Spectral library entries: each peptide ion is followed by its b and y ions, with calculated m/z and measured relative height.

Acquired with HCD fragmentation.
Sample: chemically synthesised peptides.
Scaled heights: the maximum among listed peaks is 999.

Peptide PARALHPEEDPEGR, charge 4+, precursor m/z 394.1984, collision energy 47
moz 163.103; h 20; ion b3++ / moz 169.097; h 80; ion b2+ / moz 175.119; h 539; ion y1+ / moz 181.095; h 20; ion y3++ /
moz 229.622; h 60; ion y4++ / moz 232.140; h 999; ion y2+ / moz 323.693; h 220; ion b6++ / moz 325.198; h 440; ion b3+ /
moz 361.183; h 420; ion y3+ / moz 372.219; h 20; ion b7++ / moz 396.235; h 290; ion b4+ / moz 458.236; h 180; ion y4+ /
moz 509.319; h 400; ion b5+ / moz 646.378; h 539; ion b6+

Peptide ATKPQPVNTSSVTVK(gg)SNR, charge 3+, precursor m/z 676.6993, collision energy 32
moz 173.092; h 30; ion b2+ / moz 175.119; h 50; ion y1+ / moz 289.162; h 50; ion y2+ / moz 301.187; h 30; ion b3+ /
moz 309.670; h 40; ion y4++ / moz 312.179; h 30; ion b6++ / moz 359.204; h 60; ion y5++ / moz 376.194; h 240; ion y3+ /
moz 409.728; h 110; ion y6++ / moz 469.259; h 70; ion b9++ / moz 526.298; h 140; ion b5+ / moz 596.818; h 30; ion y10++ /
moz 618.332; h 569; ion y4+ / moz 656.349; h 30; ion b13++ / moz 717.400; h 410; ion y5+ / moz 722.420; h 100; ion b7+ /
moz 751.900; h 80; ion y13++ / moz 818.448; h 999; ion y6+ / moz 836.462; h 100; ion b8+ / moz 864.455; h 70; ion y15++ /
moz 917.516; h 230; ion y7+ / moz 928.503; h 30; ion y16++ / moz 937.510; h 50; ion b9+ / moz 1004.548; h 360; ion y8+ /
moz 1024.542; h 60; ion b10+ / moz 1091.580; h 230; ion y9+ / moz 1111.574; h 90; ion b11+ / moz 1192.628; h 90; ion y10+ /
moz 1210.643; h 40; ion b12+ / moz 1306.671; h 100; ion y11+ / moz 1502.792; h 80; ion y13+

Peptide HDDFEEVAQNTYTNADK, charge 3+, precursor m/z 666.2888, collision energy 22
moz 147.113; h 60; ion y1+ / moz 262.140; h 100; ion y2+ / moz 322.619; h 40; ion b5++ / moz 333.177; h 50; ion y3+ /
moz 387.140; h 150; ion b6++ / moz 436.675; h 519; ion b7++ / moz 447.220; h 100; ion y4+ / moz 463.714; h 60; ion y8++ /
moz 472.193; h 490; ion b8++ / moz 515.188; h 50; ion b4+ / moz 527.744; h 210; ion y9++ / moz 536.223; h 60; ion b9++ /
moz 548.267; h 260; ion y5+ / moz 563.262; h 150; ion y10++ / moz 593.244; h 130; ion b10++ / moz 643.768; h 360; ion b11++ /
moz 711.331; h 440; ion y6+ / moz 773.274; h 999; ion b6+ / moz 812.378; h 360; ion y7+ / moz 868.363; h 50; ion b15++ /
moz 872.342; h 789; ion b7+ / moz 926.421; h 639; ion y8+ / moz 943.379; h 400; ion b8+ / moz 1054.480; h 290; ion y9+ /
moz 1071.438; h 140; ion b9+ / moz 1125.517; h 180; ion y10+ / moz 1185.481; h 30; ion b10+

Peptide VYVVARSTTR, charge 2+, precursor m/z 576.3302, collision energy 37
moz 175.119; h 500; ion y1+ / moz 263.139; h 999; ion b2+ / moz 362.207; h 278; ion b3+ / moz 445.264; h 111; ion y8++ /
moz 464.246; h 166; ion y4+ / moz 526.796; h 166; ion y9++ / moz 889.521; h 55; ion y8+ / moz 977.541; h 55; ion b9+